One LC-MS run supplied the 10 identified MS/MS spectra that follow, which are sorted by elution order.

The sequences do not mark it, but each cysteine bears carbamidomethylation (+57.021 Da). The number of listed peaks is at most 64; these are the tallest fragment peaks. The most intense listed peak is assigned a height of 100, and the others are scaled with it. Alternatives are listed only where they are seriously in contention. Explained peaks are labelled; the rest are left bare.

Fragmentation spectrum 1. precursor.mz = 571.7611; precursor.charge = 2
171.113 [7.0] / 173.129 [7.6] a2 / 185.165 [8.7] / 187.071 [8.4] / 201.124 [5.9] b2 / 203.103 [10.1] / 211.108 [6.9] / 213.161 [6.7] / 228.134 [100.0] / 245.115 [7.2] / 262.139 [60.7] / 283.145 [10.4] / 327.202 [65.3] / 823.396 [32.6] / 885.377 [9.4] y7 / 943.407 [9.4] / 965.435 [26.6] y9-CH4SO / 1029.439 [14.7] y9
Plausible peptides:
* ISGEAM(ox)EAYR | strong
Precursor error: +0.2 ppm; Share of listed intensity explained: 16%; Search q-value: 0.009

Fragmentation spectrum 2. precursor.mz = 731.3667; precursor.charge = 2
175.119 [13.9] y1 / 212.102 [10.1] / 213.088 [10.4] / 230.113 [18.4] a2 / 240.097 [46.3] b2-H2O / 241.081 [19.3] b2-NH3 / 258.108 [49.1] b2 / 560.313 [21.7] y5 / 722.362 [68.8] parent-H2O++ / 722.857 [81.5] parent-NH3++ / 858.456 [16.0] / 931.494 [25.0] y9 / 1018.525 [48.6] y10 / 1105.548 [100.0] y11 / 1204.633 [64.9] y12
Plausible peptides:
* QEVSSGNSLANSLR | strong
Precursor error: -2.1 ppm; Share of listed intensity explained: 94%; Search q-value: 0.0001

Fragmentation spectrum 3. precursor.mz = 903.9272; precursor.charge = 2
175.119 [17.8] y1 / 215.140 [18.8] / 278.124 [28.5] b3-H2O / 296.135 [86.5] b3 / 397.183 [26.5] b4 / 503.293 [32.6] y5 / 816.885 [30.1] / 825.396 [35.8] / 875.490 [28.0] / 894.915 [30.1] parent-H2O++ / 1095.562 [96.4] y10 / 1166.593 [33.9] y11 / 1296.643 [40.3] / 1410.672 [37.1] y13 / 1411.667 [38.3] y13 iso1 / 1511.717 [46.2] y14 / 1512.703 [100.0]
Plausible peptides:
* TGHTDEAGYCLVASAVR | strong
Precursor error: +1.8 ppm; Share of listed intensity explained: 65%; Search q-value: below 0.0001

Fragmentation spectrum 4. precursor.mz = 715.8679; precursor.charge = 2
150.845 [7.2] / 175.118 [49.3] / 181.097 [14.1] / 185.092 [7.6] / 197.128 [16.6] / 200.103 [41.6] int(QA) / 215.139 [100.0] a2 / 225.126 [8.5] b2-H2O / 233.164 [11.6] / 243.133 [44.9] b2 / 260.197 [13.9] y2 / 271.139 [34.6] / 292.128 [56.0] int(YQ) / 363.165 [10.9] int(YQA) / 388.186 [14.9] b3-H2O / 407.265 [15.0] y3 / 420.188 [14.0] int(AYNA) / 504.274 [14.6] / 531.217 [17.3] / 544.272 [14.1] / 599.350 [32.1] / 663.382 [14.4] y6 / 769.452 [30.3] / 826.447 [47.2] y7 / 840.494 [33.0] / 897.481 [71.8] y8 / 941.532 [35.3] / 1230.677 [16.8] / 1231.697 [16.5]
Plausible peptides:
* ELYQAYNAAFIK | very strong
Precursor error: -2.0 ppm; Share of listed intensity explained: 56%; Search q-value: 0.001

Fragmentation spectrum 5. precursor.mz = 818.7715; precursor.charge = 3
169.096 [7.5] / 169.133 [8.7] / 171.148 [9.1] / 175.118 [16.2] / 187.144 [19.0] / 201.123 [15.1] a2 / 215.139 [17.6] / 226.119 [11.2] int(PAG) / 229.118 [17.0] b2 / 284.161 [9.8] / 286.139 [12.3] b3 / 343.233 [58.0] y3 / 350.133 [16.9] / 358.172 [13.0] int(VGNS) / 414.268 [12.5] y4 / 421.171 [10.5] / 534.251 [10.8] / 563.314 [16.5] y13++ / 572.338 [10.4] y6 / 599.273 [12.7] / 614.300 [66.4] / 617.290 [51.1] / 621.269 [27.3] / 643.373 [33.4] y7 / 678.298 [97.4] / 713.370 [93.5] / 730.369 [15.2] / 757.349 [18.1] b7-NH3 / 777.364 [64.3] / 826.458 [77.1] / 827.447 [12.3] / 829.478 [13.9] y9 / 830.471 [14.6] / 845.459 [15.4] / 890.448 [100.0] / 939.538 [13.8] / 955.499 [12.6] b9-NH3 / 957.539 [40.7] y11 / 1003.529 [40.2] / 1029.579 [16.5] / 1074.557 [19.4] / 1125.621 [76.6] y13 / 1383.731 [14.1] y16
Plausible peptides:
* VEGNNLFVVVGNSPAGASVASAAPVK | strong
Precursor error: +0.5 ppm; Share of listed intensity explained: 30%; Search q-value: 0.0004
Further peaks fit a co-eluting peptide: TLSFDAIIVGGGGAGM(ox)R/2 at m/z 819.42, with y1 175.118, b2 215.139, y8 678.298, y9 777.364, y10 890.448, y11 1003.529

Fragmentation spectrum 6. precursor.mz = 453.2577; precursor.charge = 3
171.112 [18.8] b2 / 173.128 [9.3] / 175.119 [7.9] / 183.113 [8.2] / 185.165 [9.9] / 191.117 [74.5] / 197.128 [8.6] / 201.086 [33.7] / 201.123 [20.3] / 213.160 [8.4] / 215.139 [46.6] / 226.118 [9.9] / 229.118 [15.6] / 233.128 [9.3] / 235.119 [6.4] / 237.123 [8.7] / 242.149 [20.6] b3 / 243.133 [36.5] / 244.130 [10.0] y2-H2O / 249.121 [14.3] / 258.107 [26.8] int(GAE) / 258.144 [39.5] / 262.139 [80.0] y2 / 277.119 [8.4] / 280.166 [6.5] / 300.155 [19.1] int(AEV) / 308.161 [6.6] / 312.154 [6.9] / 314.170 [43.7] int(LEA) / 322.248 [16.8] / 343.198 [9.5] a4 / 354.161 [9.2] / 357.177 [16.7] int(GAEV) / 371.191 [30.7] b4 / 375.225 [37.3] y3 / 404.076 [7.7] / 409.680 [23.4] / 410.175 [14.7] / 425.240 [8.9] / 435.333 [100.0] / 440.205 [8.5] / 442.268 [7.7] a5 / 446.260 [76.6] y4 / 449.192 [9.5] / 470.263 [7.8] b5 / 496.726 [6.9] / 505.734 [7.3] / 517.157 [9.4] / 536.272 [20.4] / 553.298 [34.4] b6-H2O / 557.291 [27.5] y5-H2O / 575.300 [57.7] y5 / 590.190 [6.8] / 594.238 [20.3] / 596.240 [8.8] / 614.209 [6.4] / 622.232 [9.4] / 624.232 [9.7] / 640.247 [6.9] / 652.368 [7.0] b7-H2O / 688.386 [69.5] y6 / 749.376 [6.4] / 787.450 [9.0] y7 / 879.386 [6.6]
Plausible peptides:
* LGAEVTVLEALDK | very strong
Precursor error: +0.9 ppm; Share of listed intensity explained: 46%; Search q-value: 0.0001

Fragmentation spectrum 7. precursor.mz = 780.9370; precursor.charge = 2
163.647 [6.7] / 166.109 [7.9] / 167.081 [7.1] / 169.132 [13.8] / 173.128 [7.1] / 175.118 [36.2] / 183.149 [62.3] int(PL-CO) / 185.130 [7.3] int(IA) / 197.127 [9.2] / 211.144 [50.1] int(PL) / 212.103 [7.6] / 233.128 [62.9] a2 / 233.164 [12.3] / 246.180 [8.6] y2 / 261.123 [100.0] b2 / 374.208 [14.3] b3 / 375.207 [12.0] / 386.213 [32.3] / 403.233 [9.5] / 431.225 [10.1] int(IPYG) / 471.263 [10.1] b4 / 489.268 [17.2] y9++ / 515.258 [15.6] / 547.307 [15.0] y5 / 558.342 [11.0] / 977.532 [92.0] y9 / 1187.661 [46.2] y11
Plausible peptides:
* YPLPIPYGIAETVK | strong
Precursor error: -0.3 ppm; Share of listed intensity explained: 72%; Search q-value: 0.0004

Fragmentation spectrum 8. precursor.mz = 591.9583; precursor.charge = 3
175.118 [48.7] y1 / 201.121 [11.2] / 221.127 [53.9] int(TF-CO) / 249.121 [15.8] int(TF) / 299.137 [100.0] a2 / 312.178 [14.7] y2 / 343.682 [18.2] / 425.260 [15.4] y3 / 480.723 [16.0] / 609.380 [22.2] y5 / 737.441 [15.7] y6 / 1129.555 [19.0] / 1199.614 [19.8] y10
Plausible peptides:
* YYTFADEFQAILHR | strong
Precursor error: +0.5 ppm; Share of listed intensity explained: 83%; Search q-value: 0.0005

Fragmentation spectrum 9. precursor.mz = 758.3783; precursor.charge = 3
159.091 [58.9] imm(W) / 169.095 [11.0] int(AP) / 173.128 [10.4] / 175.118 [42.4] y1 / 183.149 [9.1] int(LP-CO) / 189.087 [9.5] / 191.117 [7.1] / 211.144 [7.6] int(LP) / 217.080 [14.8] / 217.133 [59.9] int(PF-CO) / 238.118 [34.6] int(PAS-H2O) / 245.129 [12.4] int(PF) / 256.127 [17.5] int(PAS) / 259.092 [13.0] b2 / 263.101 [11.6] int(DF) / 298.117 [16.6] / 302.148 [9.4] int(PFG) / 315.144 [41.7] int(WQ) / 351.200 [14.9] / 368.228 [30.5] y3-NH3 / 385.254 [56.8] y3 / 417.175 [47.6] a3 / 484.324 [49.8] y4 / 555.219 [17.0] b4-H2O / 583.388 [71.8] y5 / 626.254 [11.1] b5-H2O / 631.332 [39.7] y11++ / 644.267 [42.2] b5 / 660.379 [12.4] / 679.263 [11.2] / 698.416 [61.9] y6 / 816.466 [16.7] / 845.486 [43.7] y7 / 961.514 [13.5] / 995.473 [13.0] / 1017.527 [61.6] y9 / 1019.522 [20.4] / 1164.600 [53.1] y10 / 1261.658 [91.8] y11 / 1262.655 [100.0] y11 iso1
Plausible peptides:
* EEWQAPASLPFGDFDVVPLR | very strong
Precursor error: -1.5 ppm; Share of listed intensity explained: 87%; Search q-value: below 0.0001

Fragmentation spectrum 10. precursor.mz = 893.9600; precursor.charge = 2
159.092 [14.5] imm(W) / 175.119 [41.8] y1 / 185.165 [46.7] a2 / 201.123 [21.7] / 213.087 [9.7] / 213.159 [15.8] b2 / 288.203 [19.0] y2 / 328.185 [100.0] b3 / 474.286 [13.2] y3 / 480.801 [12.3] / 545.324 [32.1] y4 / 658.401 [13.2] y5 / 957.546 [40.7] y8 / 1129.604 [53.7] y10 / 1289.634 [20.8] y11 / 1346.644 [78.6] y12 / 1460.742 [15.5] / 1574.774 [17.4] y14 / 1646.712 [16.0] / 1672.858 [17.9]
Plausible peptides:
* VLDLGCGDGELLAWLR | very strong
Precursor error: -1.6 ppm; Share of listed intensity explained: 84%; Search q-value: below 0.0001

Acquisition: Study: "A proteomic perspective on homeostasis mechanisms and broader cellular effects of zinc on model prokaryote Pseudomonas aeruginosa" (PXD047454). Biological source: Pseudomonas aeruginosa PAO1. Recorded for this sample: material: cells; medium: M9 minimal medium; time: 16 h (mid-log phase). Digested with trypsin. Analysis was carried out on Q Exactive.